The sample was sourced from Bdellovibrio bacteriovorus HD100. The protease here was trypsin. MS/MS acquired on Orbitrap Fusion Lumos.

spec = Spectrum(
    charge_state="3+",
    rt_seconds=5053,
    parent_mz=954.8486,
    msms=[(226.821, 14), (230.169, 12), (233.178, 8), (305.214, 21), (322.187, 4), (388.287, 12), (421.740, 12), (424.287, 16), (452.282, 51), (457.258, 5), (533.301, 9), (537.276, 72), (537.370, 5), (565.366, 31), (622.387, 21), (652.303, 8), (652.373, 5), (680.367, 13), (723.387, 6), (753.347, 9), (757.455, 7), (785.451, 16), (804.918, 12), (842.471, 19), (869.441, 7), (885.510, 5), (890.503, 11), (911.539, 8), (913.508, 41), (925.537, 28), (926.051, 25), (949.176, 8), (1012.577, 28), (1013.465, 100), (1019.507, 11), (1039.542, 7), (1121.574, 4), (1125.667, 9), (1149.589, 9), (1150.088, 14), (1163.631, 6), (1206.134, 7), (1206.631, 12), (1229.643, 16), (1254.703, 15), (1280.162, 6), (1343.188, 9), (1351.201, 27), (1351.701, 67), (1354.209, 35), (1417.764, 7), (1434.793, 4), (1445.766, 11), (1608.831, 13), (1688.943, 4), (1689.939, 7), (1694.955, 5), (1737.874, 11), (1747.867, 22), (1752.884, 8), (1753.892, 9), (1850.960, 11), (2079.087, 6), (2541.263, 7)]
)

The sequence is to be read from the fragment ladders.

The precursor is at m/z 954.8486, its charge is 3+, and its neutral mass is 2861.524 Da.

Stepping through the y ions from the C-terminus, beginning from water plus a proton (19.018):
y2 322.187: +303.169 = tentatively F + R, order unknown
y4 537.276: +215.089 = tentatively N + T, or Q + S, order unknown
y5 652.303: +115.027 = D
y6 753.347: +101.044 = T
y8 1013.465: +260.118 = tentatively L/I + M(+15.99), or P + Y, order unknown
y9 1445.766: +432.301 = K(+304.21)
y10 1608.831: +163.065 = Y
y11 1737.874: +129.043 = E
y12 1850.960: +113.086 = L/I
Final y -> MH+: 1011.57 = an unassigned stretch

With a proton (1.007) as the starting point, the b ladder from the N-terminus reads:
b1 452.282: +451.275 = F with the terminal +304.21
b2 565.366: +113.084 = L/I
b3 622.387: +57.021 = G
b4 785.451: +163.064 = Y
b5 842.471: +57.020 = G
b6 913.508: +71.037 = A
b7 1012.577: +99.069 = V
b8 1125.667: +113.090 = L/I
b9 1254.703: +129.036 = E
b10 1417.764: +163.061 = Y

That gives [TMTpro]-FLGYGAVLEYK[TMTpro][gap 260.118]TD[gap 215.089][gap 303.169]; these steps do not settle the rest. I and L are not distinguished.

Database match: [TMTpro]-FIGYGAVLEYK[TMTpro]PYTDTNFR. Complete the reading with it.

- PY: calculated 260.116, observed 260.118
- TN: calculated 215.091, observed 215.089
- FR: calculated 303.170, observed 303.169
Calculated mass 2861.525 Da; observed 2861.524 Da.

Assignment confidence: 99%
Annotation:
* 322.187 = y2
* 537.276 = y4
* 652.303 = y5
* 753.347 = y6
* 1013.465 = y8
* 1445.766 = y9
* 723.387 = y9(2+)
* 1608.831 = y10
* 804.918 = y10(2+)
* 1737.874 = y11
* 869.441 = y11(2+)
* 1850.960 = y12
* 1039.542 = y15(2+)
* 1149.589 = y17(2+)
* 1206.134 = y18(2+)
* 452.282 = b1
* 565.366 = b2
* 622.387 = b3
* 785.451 = b4
* 842.471 = b5
* 913.508 = b6
* 1012.577 = b7
* 1125.667 = b8
* 1254.703 = b9
* 1417.764 = b10
* 925.537 = b11(2+)
* 1163.631 = b15(2+)
* 424.287 = a1
* 537.370 = a2
* 757.455 = a4
* 885.510 = a6
* 949.176 = precursor-NH3(3+)
* 305.214 = cleaved tag
* 1150.088 = y17(2+)+i
* 1206.631 = y18(2+)+i